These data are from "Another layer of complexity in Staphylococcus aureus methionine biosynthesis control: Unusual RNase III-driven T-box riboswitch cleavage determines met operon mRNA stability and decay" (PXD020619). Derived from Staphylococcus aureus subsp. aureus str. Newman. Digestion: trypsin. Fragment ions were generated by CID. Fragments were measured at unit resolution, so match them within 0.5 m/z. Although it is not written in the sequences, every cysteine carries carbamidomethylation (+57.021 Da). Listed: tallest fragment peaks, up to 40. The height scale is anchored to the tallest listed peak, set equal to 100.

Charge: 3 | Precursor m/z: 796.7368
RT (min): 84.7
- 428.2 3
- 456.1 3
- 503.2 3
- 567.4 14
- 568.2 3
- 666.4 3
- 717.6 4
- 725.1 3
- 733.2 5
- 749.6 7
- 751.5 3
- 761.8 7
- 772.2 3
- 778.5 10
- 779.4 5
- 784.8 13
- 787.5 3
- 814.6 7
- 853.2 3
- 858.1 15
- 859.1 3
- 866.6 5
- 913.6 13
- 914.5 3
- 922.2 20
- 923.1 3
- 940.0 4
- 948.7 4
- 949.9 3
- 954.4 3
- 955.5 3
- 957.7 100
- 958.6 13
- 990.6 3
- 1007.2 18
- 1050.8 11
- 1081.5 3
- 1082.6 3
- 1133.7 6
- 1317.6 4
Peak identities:
503.2 → y4
567.4 → y10++
666.4 → y5
717.6 → y13++
853.2 → b18-H2O++
866.6 → y7
955.5 → b10
1081.5 → y21++
1133.7 → y10
Peptide: IINATSQAGVEGNPGLSLYCSTK(+8) (probable, 90%)
Modifications: a heavy SILAC label on K23
Share of listed intensity explained: 13%
Observed mass: 2387.189 Da
Order not shown by the fragments: N3-V10, E11-N13, P14-L16, S17-L18, C20-K23